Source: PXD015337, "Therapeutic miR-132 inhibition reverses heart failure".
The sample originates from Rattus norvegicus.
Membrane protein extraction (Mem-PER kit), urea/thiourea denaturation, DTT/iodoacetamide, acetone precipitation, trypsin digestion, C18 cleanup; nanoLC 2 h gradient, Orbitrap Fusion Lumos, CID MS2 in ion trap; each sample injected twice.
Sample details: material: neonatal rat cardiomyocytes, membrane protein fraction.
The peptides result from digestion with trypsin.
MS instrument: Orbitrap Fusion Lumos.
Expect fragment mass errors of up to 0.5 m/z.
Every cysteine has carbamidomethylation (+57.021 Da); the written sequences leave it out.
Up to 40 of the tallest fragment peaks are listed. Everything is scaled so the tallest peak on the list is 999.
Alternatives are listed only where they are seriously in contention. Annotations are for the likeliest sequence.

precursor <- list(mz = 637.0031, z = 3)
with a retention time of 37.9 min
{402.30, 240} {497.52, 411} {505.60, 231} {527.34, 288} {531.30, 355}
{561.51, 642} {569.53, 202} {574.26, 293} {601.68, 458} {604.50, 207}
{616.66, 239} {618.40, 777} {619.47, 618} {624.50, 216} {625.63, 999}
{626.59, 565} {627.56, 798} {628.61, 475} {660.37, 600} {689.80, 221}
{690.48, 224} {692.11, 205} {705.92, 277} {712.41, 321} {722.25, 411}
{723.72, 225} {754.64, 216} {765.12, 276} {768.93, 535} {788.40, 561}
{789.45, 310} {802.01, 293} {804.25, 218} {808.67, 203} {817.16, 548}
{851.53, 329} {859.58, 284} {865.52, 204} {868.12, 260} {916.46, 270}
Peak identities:
mz,ion
402.30,y3
497.52,b8++
527.34,b4
531.30,y4
561.51,b9++
625.63,b10++
660.37,y5
689.80,b11++
692.11,y11++
754.64,b12++
788.40,y6
789.45,y6 isotope
804.25,b13++
817.16,y13++
865.52,b7
868.12,b14++
916.46,y7
Top hit: LYLHIPQQQQEEVQR, very high
Backbone bonds with an ion: 10 of 14
Organism: Rattus norvegicus
Stretches of unproven order: L1-Y2, L3-H4, I5-Q7